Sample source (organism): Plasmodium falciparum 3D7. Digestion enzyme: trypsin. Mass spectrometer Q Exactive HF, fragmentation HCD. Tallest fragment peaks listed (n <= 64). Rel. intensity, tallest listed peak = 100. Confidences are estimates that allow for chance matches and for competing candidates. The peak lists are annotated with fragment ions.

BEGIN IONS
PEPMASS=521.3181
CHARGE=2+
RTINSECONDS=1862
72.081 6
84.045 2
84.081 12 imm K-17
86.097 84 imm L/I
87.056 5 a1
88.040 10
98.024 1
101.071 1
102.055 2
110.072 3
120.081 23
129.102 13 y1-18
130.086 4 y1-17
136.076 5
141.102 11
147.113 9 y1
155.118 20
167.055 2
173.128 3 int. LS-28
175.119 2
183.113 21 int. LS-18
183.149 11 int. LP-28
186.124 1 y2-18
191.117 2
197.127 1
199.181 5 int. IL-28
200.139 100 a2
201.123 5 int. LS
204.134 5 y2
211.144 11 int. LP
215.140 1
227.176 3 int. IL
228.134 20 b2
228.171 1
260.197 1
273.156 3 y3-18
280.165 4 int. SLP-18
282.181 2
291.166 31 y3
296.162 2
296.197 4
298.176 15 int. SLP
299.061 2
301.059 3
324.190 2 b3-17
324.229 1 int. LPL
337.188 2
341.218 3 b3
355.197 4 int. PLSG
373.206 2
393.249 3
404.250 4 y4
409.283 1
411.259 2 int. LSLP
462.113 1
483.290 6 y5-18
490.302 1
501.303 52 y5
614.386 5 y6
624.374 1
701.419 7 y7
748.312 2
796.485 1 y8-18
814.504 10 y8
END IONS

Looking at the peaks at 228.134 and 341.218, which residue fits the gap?
The difference is 113.084, which corresponds to leucine or isoleucine (L/I), residue mass 113.084.

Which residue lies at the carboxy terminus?
Lysine, i.e. K.

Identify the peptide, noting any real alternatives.
* NILSLPLSGK: 99%

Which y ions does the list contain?
y1, y2, y3, y4, y5, y6, y7 and y8.

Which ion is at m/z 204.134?
At m/z 204.134: y2, corresponding to the last 2 residues (GK), charge 1+.

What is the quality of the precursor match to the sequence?
theoretical_mz=521.3188; error=-1.3 ppm.

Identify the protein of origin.
Proliferation-associated protein 2g4, putative (PF3D7_1428300, Q8ILI2), residues 352 to 361.